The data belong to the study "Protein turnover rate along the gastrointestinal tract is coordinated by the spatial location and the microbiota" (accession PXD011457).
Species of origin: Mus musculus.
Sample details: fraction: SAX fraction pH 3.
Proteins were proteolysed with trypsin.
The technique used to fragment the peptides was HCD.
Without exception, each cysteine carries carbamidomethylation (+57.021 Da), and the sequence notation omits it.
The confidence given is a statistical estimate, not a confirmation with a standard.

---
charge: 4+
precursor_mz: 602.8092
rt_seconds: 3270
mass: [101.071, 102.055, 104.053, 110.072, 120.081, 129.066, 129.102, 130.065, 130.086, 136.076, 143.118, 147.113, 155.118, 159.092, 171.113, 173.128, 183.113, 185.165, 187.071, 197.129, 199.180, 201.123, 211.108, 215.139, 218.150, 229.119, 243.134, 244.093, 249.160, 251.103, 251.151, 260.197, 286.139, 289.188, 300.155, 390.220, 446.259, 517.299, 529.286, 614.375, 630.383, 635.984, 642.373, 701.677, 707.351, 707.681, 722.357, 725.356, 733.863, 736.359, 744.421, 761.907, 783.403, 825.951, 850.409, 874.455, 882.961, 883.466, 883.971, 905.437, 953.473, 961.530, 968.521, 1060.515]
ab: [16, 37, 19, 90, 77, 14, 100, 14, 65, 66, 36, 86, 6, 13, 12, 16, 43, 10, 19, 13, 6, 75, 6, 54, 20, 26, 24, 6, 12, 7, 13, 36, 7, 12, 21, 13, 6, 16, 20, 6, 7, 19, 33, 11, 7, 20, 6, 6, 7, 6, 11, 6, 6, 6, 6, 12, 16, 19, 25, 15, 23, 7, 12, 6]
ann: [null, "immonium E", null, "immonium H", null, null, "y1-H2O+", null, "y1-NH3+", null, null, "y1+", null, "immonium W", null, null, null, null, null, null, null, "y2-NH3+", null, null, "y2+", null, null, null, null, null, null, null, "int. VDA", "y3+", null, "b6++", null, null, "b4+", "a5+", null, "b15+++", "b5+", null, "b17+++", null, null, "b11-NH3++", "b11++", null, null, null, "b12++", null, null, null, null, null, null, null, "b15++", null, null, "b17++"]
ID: RSWVLHECLERVPENVDAAK
Certainty: 99%
PTMs: only the fixed ones
Formula: C104H166N32O32S
Precursor error: +0.4 ppm
Backbone bonds with an ion: 9 of 19
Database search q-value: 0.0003